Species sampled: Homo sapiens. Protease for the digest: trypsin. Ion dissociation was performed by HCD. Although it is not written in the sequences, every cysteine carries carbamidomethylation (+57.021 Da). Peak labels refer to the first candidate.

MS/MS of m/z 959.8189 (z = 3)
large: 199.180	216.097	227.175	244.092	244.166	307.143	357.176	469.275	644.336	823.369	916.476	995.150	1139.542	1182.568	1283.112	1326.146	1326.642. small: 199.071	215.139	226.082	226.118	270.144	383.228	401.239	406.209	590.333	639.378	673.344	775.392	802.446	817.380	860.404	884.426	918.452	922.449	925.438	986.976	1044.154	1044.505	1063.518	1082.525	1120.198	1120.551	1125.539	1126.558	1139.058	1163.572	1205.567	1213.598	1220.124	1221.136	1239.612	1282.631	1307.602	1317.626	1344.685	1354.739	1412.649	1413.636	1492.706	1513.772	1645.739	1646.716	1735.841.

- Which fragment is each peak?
  244.166 is y2 +PK, 469.275 is y4 +PQ, 639.378 is y6 +GL, 802.446 is y7 +Y, 916.476 is y8 +N, 644.336 is y11^2 +NKE, 1344.685 is y12 +G, 1735.841 is y15 +FED, 1139.058 is y20^2, 1182.568 is y21^2 +S, 1282.631 is y23^2 +SL, 1326.146 is y24^2 +S, 884.426 is y24^3, 227.175 is b2 +II, 401.239 is b4 +SS, 1317.626 is b24^2, 383.228 is b4-H2O, 1139.542 is b21-H2O^2, 199.180 is a2, 1326.642 is y24^2 13C

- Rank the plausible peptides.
  IISSLSSAFHVFEDGNKENYGLPQPK (0.99)